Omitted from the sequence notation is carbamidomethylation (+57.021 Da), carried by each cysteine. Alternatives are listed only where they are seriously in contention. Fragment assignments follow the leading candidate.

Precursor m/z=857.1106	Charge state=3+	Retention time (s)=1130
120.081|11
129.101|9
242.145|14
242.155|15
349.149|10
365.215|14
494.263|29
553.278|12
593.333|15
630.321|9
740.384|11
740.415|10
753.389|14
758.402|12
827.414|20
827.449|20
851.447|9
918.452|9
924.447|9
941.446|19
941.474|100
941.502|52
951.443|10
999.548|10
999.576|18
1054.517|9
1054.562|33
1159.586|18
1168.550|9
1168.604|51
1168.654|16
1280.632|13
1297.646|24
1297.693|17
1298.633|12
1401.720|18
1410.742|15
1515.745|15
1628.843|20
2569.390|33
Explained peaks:
  941.474 y8
  1168.604 y10
  1054.562 y9
  494.263 y4
  1297.646 y11
  827.414 y7
  1628.843 b14
  1159.586 b10
  1401.720 b12
  999.576 b9
  593.333 y5
  1515.745 b13
  1410.742 y12
  365.215 y3
  1280.632 y11-NH3
  120.081 imm(F)
  740.384 y6
  349.149 int SNF
  851.447 precursor-NH3³⁺
  924.447 y8-NH3
  630.321 int PISNFA
  129.101 y1-H2O
Ranking:
1) IQKPISNFACLENINSFVEFAK (very strong, 99%)
Chemical formula: C117H181N29O34S
Monoisotopic mass: 2568.3046 Da
Mass error: +2.1 ppm
Bonds covered: 11 of 21
Residues the ladder does not order: I1-A9, F20-K22

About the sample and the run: This sample is of Strongyloides stercoralis origin. The study characterises the proteome of Strongyloides stercoralis infective third-stage larvae (iL3) cultured from the stool of an infected person. Identified proteins were annotated by GO and InterPro terms and screened for low homology and predicted B-cell epitopes to propose serodiagnostic candidates. There is no comparison between conditions. Recorded for this sample: material: infective third-stage larvae (iL3); time: 3 days agar plate culture; extract: RapiGest SF in TEAB lysate, tryptic digest. The digestion used trypsin. The instrument used was TripleTOF 5600.